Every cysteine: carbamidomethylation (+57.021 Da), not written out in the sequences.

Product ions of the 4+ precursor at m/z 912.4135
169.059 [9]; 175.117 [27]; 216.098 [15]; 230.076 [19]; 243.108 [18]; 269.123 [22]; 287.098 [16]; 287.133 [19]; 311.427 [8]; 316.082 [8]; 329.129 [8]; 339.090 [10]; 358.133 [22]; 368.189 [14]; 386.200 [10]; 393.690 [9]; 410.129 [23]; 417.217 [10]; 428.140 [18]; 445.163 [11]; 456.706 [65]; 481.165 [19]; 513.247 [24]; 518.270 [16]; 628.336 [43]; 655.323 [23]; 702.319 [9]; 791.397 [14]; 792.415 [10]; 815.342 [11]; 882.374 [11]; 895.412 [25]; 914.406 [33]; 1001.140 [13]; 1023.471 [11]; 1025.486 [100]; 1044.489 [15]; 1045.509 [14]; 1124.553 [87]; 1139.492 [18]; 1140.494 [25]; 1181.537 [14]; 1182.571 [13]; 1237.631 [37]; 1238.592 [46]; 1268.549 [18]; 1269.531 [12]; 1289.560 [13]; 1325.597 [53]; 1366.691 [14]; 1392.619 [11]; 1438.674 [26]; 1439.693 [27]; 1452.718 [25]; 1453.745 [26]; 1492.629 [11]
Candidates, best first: {"AGNDSAMADGEGYRNPTEVQMSQLVLPCHTNQR": 0.90}
Precursor error: -3.0 ppm | Share of listed intensity explained: 45% | Source protein: Acyl-coenzyme A thioesterase 11 (ACOT11, Q8WXI4) | Protein positions: 29-61 | Measured neutral mass: 3645.625 Da | Residues the ladder does not order: A1-N3, M7-M21, S22-Q23, N31-Q32
Assigned peaks:
175.117 y1
216.098 int SQ
230.076 int ND
243.108 b3
287.098 int GND
358.133 b4
417.217 y3
428.140 b5-NH3
445.163 b5
456.706 y7++
513.247 y8++
518.270 y4
655.323 y5
815.342 y6
1025.486 y8
1044.489 y27+++
1124.553 y9
1237.631 y10
1452.718 y12

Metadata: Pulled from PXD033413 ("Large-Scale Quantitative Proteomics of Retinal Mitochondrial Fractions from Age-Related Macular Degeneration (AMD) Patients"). Biological source: Homo sapiens. Sample details: material: retinal pigment epithelium, organelle-enriched fraction; clinical group: no AMD (Minnesota Grading System stage 1). Protein digestion was performed with trypsin. Tandem mass spectra were obtained on Orbitrap Fusion Lumos.